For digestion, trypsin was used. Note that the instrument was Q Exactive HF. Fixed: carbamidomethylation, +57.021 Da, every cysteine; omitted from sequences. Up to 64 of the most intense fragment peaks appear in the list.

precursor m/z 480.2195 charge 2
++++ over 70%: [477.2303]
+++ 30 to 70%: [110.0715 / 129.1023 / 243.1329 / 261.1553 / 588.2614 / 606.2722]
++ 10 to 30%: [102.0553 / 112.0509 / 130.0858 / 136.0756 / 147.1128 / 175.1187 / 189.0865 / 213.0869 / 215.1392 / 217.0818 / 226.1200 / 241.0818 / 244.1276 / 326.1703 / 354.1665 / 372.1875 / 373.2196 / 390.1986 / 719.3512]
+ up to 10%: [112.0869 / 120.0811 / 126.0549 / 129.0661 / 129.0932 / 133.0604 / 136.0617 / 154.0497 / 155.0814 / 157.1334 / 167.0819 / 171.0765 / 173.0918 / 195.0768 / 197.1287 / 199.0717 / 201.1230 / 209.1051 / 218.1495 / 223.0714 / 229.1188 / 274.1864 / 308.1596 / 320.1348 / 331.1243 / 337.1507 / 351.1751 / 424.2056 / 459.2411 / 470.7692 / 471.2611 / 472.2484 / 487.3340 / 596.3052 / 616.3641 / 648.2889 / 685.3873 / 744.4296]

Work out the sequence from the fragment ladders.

Precursor neutral mass is 958.424 Da (m/z 480.2195, charge state 2+).

The y ladder begins at 19.018 (water plus a proton) and is read from the C-terminus:
y1 147.1128: +128.0950 = K
y2 261.1553: +114.0425 = N
y3 390.1986: +129.0433 = E
y4 477.2303: +87.0317 = S
y5 606.2722: +129.0419 = E
y6 719.3512: +113.0790 = L/I
Whole peptide (MH+) minus the last y ion: 240.08 = a gap of unknown composition

Reading from the N-terminal end, the b series starts at a proton (1.007):
b(n) 241.0818: +240.0745 = a gap of unknown composition
b(n) 354.1665: +113.0847 = L/I

Sequence with mass gaps: [gap 240.0745]LESENK. L is written for L/I.

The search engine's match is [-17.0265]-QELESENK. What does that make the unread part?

- [-17.0265]-QE: calculated 240.075, observed 240.0745
The peptide's calculated mass is 958.424 Da.

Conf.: 0.99
Fragment annotation:
477.23 y4
129.10 y1-H2O
261.16 y2
606.27 y5
243.13 int EL
588.26 y5-H2O
147.11 y1
102.06 Imm-E
215.14 int EL-CO
241.08 b2
354.17 b3
189.09 int ES-CO
130.09 y1-NH3
326.17 a3
244.13 y2-NH3
213.09 a2
372.19 y3-H2O
719.35 y6
217.08 int ES
390.20 y3
199.07 int ES-H2O
223.07 b2-H2O
331.12 int SEN
351.18 y6-H2O++